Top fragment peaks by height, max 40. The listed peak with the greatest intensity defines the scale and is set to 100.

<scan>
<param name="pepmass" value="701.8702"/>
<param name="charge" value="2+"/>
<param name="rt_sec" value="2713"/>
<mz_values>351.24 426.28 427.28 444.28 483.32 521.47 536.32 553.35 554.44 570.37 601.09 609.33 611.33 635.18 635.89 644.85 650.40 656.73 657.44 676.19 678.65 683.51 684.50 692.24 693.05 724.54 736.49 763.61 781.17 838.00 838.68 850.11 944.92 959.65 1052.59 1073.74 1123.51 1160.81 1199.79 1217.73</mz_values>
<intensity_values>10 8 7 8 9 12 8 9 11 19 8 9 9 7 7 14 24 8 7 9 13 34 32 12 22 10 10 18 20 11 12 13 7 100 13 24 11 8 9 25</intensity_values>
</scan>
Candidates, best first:
#1 NAGSNPVIEGLFGK: almost certain, 99%
Modifications: none
Molecular formula: C62H99N17O20
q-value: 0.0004
Source protein: Uncharacterized symporter YodF (yodF, O34745)
Species: Bacillus subtilis
Observed mass: 1401.726 Da
Residues the ladder does not order: P6-V7, G10-L11, F12-K14
Marked peaks: 351.24: y3, 521.47: y5, 650.40: y6, 763.61: y7, 959.65: y9, 1073.74: y10, 1160.81: y11, 1217.73: y12, 609.33: y12 2+, 644.85: y13 2+, 444.28: b5, 1052.59: b11, 635.89: y13-H2O 2+, 426.28: b5-H2O, 736.49: b8-NH3, 1199.79: b12 or y12-H2O, 693.05: precursor-H2O 2+

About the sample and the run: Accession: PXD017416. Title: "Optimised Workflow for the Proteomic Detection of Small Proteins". organism=Bacillus subtilis subsp. subtilis str. 168. Conditions of this sample: strain: 168 trp+; material: cells (intracellular proteins); extract: Lys-C digest; method: LTQ Orbitrap Elite, CID. The fragments were produced by CID. MS2 resolution: low (0.5 m/z tolerance).